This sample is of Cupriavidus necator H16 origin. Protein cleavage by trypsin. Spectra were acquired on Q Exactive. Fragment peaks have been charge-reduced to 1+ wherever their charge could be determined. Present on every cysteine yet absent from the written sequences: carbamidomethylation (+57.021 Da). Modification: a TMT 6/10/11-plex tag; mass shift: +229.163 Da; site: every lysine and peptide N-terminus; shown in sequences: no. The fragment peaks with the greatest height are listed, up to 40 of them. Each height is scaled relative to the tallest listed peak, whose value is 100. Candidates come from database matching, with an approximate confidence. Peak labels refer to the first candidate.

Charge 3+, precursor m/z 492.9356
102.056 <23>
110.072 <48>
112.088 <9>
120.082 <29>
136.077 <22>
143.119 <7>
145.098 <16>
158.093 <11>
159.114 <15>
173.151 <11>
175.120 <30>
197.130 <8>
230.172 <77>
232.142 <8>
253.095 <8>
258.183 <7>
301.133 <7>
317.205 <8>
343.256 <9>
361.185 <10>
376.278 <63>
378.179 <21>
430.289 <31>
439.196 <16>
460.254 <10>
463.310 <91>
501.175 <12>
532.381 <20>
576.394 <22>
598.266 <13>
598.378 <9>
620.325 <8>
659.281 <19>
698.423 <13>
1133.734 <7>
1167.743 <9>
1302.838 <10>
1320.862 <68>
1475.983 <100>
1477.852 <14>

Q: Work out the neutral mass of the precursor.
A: 1475.785 Da, i.e. (m/z − 1.00728) × 3.

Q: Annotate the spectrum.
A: 175.120 -> y1, 232.142 -> y2, 361.185 -> y3, 460.254 -> y4, 317.205 -> b1, 430.289 -> b2, 598.378 -> b4, 158.093 -> y1-17, 102.056 -> imm. E, 112.088 -> imm. R-17, 120.082 -> imm. F, 230.172 -> tag ion

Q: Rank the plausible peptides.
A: SLPATGNFVEGR, 0.90